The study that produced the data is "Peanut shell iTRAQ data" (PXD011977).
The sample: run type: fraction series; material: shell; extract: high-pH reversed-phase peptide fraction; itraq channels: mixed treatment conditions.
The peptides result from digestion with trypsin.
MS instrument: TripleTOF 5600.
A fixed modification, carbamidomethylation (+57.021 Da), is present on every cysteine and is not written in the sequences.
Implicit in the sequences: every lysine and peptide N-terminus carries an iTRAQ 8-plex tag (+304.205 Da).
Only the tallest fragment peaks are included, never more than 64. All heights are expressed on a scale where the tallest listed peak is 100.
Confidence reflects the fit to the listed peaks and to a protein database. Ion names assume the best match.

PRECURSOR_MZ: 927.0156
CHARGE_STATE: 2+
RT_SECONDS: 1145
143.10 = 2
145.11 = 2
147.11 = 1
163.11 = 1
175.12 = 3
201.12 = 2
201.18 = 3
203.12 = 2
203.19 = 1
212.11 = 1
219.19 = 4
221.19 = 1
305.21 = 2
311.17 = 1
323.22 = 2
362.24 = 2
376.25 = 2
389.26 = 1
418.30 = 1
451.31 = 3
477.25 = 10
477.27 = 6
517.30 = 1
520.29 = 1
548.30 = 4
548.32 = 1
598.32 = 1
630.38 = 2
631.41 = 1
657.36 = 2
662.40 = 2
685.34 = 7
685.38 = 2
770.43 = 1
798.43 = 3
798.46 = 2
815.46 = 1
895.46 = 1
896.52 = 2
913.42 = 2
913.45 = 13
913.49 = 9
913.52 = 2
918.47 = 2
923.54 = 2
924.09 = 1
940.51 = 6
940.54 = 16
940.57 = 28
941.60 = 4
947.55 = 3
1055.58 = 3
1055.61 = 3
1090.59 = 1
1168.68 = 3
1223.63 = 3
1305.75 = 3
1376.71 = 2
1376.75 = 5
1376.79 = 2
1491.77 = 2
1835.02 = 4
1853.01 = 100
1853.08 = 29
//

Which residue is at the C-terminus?
Arginine (R)

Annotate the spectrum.
175.12 (y1 +R); 389.26 (y3 +LT); 517.30 (y4 +Q); 630.38 (y5 +L); 940.57 (y8 +PNV); 1055.58 (y9 +D); 1168.68 (y10 +I); 1305.75 (y11 +H); 1376.75 (y12 +A); 1491.77 (y13 +D); 477.25 (b2 +GD); 548.30 (b3 +A); 685.34 (b4 +H); 798.43 (b5 +I); 913.45 (b6 +D); 1223.63 (b9 +PNV); 923.54 (y8-NH3); 895.46 (b6-H2O); 657.36 (a4); 1853.01 (precursor); 311.17 (int PNV)

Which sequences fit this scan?
  GDAHIDPNVLQLTR [99%]

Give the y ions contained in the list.
y1, y3, y4, y5, y8, y9, y10, y11, y12 and y13.